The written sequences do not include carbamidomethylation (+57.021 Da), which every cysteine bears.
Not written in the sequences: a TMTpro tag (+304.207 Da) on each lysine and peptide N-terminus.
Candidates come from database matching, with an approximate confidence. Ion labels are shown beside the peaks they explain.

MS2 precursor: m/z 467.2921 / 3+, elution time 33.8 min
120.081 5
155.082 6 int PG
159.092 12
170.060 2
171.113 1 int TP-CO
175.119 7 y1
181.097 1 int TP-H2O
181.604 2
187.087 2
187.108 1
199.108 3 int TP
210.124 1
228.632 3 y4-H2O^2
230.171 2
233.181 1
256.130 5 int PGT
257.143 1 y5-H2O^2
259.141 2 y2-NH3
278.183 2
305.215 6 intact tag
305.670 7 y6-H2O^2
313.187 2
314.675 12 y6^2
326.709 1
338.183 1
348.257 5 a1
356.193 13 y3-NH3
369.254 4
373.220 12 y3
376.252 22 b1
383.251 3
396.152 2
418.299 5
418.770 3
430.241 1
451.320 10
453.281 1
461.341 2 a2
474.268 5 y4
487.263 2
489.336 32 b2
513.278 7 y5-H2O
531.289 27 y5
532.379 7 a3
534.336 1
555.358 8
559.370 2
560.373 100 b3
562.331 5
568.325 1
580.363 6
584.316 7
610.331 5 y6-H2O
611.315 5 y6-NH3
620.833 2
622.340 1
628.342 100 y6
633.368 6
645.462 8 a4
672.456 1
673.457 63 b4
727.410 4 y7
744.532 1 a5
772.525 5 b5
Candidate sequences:
#1 ALALVPGTPTR, probability 99%
Modified residues: only the fixed ones | Calculated mass: 1398.8519 Da | Error: +1.8 ppm | Intensity explained: 82% | Backbone bonds with an ion: 9 of 10 | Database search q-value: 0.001 | Source protein: Microtubule-associated protein 1A (Map1a, Q9QYR6) | Protein's organism: Mus musculus | Stretches of unproven order: P9-T10

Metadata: Sample origin: Mus musculus. Sample conditions: multiplex: pooled TMTpro-16plex channels of mixed experimental conditions. Digestion enzyme: trypsin. Acquisition: HCD on Orbitrap Eclipse.